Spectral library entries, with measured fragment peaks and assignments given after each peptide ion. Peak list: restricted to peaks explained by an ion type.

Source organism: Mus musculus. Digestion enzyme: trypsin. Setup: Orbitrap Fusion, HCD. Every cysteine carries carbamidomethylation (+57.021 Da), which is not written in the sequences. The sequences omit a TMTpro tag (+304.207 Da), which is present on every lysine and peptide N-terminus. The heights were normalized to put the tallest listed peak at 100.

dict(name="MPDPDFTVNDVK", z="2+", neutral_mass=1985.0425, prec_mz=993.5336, Mz=[305.216,408.263,436.258,451.322,550.389,648.338,779.462], rel_int=[56,42,100,76,21,82,43], ion=["tag ion","a1","b1","y1","y2","b3","y4"])
Reliability: 99%

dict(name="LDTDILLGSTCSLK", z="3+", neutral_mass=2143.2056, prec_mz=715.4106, Mz=[305.215,451.322,564.407,651.437,749.402,811.472,862.486,975.569,1088.659], rel_int=[18,100,22,30,55,13,70,50,12], ion=["tag ion","y1","y2","y3","b4","y4","b5","b6","b7"])
Reliability: 99%